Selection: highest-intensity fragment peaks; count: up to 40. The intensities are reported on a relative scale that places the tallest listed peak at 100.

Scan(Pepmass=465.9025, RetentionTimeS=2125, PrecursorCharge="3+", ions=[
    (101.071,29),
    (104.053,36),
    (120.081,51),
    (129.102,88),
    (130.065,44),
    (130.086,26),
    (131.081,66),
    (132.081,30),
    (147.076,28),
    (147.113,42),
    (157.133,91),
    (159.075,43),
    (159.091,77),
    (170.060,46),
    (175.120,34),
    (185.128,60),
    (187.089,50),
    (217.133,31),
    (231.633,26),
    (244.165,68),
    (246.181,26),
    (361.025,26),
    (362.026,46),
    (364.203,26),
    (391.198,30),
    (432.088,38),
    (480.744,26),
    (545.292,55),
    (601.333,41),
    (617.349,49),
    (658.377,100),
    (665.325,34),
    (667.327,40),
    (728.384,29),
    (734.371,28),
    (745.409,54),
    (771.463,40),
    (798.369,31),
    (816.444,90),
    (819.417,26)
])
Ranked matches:
1) WTAQGARPHPFQ, probability 0.35
Fragment annotation: 147.076 (y1+), 391.198 (y3+), 101.071 (imm. Q), 120.081 (imm. F), 159.091 (imm. W)

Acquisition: Sample origin: Mus musculus. Experimental condition: strain: NRAS-mutated mouse melanoma cells; material: cultured melanoma cells; medium: HAM F-12 with 10% fetal bovine serum; extract: anti-ARAF immunoprecipitation, on-bead tryptic digest. Digestion enzyme: trypsin. Peptides were fragmented with HCD and the spectra were recorded on Q Exactive HF-X.